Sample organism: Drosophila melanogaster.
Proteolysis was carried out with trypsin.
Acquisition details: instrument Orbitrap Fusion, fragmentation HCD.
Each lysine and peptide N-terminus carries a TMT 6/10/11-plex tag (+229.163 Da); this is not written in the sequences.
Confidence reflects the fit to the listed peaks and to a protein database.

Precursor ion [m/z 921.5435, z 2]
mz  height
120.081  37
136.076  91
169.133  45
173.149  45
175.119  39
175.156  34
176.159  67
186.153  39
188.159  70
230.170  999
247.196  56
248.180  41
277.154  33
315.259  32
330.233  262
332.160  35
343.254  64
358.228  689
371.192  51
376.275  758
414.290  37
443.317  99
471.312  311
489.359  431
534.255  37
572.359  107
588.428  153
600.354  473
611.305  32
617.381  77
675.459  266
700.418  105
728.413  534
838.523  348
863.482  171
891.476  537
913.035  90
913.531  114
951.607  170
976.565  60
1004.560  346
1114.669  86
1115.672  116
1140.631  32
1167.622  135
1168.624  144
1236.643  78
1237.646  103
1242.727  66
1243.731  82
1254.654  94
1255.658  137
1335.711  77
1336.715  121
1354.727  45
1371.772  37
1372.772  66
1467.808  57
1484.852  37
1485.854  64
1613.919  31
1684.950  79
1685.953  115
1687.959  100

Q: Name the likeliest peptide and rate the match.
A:
1. QLEQYIYSVIK, 0.99

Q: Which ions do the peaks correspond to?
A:
376.275  y1
489.359  y2
588.428  y3
675.459  y4
838.523  y5
951.607  y6
1114.669  y7
1242.727  y8
1371.772  y9
1484.852  y10
358.228  b1
471.312  b2
600.354  b3
728.413  b4
891.476  b5
1004.560  b6
1167.622  b7
1254.654  b8
1236.643  b8-H2O
1335.711  b9-H2O
330.233  a1
443.317  a2
572.359  a3
700.418  a4
863.482  a5
976.565  a6
913.035  precursor-NH3^2+
277.154  int. YI
371.192  int. LEQ
534.255  int. LEQY
136.076  immonium Y
230.170  tag ion
913.531  precursor-NH3^2+ M+1
1115.672  y7 M+1
1168.624  b7 M+1
1237.646  b8-H2O M+1
1243.731  y8 M+1
1255.658  b8 M+1
1336.715  b9-H2O M+1
1485.854  y10 M+1

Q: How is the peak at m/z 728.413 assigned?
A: m/z 728.413 represents b4, namely the first 4 residues (QLEQ), charge 1+.

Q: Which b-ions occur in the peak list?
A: b1, b2, b3, b4, b5, b6, b7 and b8.

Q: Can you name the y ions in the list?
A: y1, y2, y3, y4, y5, y6, y7, y8, y9 and y10.